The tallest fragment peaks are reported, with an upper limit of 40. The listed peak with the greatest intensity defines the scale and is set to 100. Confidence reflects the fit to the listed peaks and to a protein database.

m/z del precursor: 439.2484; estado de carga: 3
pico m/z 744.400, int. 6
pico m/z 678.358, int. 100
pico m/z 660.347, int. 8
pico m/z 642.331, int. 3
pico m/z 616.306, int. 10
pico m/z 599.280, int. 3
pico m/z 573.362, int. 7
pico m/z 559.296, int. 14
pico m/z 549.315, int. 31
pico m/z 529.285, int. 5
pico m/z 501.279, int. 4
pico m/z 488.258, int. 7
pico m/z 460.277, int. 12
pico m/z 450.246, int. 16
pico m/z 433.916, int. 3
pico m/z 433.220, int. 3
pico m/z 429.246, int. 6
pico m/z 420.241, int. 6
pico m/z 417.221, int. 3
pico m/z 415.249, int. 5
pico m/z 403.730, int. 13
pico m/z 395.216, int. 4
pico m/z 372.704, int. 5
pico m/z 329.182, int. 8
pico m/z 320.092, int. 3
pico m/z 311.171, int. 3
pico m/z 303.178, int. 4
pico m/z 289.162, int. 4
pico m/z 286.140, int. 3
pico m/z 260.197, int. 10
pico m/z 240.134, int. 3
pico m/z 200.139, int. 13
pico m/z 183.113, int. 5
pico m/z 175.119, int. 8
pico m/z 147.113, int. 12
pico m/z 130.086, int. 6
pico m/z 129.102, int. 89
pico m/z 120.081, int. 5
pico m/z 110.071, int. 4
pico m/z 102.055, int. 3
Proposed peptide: unassigned
Neutral mass: 1314.723 Da

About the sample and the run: Sample origin: Borreliella burgdorferi. Conditions of this sample: run type: fraction series; strain: B31-5A4; extract: total proteome, high pH reversed-phase fractionation; fraction: fraction 1.